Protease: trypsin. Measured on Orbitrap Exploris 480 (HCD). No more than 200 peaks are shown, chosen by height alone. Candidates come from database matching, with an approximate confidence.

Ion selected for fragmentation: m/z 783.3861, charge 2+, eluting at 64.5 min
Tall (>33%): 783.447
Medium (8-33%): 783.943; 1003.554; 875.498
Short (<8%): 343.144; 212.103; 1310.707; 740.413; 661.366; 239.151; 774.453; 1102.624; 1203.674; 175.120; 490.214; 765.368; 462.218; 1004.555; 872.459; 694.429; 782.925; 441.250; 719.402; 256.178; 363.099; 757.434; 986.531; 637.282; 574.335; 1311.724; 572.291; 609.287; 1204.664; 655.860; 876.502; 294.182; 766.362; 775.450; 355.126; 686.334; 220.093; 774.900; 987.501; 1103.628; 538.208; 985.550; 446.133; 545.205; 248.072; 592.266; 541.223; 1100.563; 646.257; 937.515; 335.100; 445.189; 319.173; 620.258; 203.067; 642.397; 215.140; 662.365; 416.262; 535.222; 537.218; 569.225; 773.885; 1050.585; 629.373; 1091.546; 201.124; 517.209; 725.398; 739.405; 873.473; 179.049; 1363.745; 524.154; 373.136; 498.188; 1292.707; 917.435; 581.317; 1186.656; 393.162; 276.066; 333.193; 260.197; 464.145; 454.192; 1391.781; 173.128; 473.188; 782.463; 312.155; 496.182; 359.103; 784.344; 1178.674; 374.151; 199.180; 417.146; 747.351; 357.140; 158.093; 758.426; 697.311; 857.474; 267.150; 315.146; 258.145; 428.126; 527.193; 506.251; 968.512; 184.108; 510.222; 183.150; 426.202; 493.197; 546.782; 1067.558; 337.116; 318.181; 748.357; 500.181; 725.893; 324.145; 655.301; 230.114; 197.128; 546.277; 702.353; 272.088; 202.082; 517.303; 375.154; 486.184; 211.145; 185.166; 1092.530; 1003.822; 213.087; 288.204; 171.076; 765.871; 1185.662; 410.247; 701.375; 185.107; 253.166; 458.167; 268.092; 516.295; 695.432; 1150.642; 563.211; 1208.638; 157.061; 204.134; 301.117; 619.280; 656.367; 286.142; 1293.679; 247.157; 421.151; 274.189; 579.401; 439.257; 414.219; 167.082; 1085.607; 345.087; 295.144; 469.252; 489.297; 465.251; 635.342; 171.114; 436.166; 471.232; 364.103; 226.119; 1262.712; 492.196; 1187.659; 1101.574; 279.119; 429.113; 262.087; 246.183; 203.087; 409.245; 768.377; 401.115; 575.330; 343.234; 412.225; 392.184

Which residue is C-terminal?
Arginine (R)

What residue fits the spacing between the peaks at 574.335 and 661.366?
The spacing comes out at 87.031. That corresponds to serine (S), residue mass 87.032.

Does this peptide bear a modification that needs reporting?
Yes - deamidation on N2 and carbamidomethylation on C3.

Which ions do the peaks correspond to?
158.093 (y1-NH3); 175.120 (y1); 203.067 (b2); 212.103 (int TGA-H2O); 230.114 (int TGA); 258.145 (int LSG); 288.204 (y2); 335.100 (a3); 345.087 (b3-H2O); 363.099 (b3); 364.103 (b3 iso1); 416.262 (y4); 446.133 (b4-H2O); 464.145 (b4); 535.222 (a5); 545.205 (b5-H2O); 563.211 (b5); 574.335 (y6); 661.366 (y7); 662.365 (y7 iso1); 774.453 (y8); 775.450 (y8 iso1); 875.498 (y9); 876.502 (y9 iso1); 985.550 (y10-H2O); 986.531 (y10-NH3); 1003.554 (y10); 1004.555 (y10 iso1); 1085.607 (y11-NH3); 1102.624 (y11); 1103.628 (y11 iso1); 1185.662 (y12-H2O); 1186.656 (y12-NH3); 1187.659 (y12-NH3 iso1); 1203.674 (y12)

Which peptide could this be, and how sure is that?
SN[Deamidated]C[Carbamidomethyl]TVQTLSGTGALR
Chance of being right: 98%

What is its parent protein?
Aspartate aminotransferase (732869, Q1HQC7), residues 126 to 140.

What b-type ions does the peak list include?
b2, b3, b4 and b5.

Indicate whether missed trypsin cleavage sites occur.
Missed cleavages: none.

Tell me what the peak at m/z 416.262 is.
m/z 416.262 is assigned as y4, that is, the last 4 residues (GALR), charge 1+.